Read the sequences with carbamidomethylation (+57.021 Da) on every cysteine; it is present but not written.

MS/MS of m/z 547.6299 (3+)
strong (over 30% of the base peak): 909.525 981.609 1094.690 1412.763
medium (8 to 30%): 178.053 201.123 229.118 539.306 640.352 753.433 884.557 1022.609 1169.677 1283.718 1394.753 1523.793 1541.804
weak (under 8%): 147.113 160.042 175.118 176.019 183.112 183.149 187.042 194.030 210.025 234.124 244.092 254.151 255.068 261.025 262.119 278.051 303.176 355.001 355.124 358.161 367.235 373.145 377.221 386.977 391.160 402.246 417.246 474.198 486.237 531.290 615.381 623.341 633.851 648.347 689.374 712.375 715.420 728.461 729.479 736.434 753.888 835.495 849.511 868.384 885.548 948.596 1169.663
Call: VEENFLK[Formyl]LTHVQR
Chance of being right: 0.90
Other contenders: none close
Modified residues: formylation on K7
Theoretical neutral mass: 1639.8682 Da
Precursor error: -0.2 ppm
Cleavages seen: 12 of 12
Source protein: PAT complex subunit CCDC47 (Ccdc47, Q9D024)
Location: 413-425
Organism: Mus musculus
Observed mass: 1639.868 Da
Residues whose order the peaks leave open: none
Peak labels: 175.118 y(1)+, 303.176 y(2)+, 402.246 y(3)+, 539.306 y(4)+, 640.352 y(5)+, 753.433 y(6)+, 377.221 y(6)++, 909.525 y(7)+, 1022.609 y(8)+, 1169.677 y(9)+, 1283.718 y(10)+, 1412.763 y(11)+, 1541.804 y(12)+, 229.118 b(2)+, 358.161 b(3)+, 633.851 y(10)-NH3++, 1394.753 y(11)-H2O+, 1523.793 y(12)-H2O+, 201.123 a(2)+, 234.124 int NF-CO, 244.092 int EN, 262.119 int NF, 391.160 int ENF, 417.246 int FLK[Formyl], 531.290 int NFLK[Formyl]

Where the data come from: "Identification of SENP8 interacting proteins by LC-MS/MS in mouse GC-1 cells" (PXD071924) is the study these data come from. Origin (species): Mus musculus. Experimental condition: strain: GC-1 spermatogonial cell line; material: cell lysate; genotype: Flag-SENP8 overexpression; extract: anti-Flag immunoprecipitation, in-gel digest. Enzyme: trypsin. For these measurements the instrument was Orbitrap Fusion Lumos. Fragment peaks have been charge-reduced to 1+ wherever their charge could be determined.